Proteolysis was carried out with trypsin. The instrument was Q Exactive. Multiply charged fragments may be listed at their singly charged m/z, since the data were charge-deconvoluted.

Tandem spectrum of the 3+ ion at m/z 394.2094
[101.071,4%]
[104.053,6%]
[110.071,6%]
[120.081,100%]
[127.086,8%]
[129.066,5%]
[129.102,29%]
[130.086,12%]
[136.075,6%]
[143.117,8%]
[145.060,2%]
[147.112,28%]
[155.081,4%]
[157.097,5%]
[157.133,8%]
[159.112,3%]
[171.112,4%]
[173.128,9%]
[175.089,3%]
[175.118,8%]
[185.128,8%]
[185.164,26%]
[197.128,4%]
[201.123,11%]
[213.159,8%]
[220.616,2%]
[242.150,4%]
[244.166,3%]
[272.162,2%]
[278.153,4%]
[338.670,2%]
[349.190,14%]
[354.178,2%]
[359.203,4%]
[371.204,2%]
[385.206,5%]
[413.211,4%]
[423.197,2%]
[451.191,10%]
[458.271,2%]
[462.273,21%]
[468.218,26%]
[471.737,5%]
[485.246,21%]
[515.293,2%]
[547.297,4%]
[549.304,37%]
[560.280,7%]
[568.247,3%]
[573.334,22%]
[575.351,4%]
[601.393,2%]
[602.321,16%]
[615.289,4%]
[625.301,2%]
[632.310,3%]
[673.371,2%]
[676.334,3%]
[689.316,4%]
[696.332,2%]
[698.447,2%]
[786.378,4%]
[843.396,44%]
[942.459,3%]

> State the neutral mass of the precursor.
1179.606 Da, i.e. (m/z − 1.00728) × 3.

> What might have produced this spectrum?
- KQNNFSLAMK [99%]

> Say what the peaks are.
immonium Q	101.071
immonium M	104.053
b_2-H2O++	120.081
y_1-H2O	129.102
y_1-NH3	130.086
y_1	147.112
internal LA-CO	157.133
internal SL-CO	173.128
internal LA	185.128
internal SL	201.123
internal SLA	272.162
y_2	278.153
y_3	349.190
b_3-NH3	354.178
b_3	371.204
y_4	462.273
b_4-NH3	468.218
b_4	485.246
y_5	549.304
b_5-NH3	615.289
b_5	632.310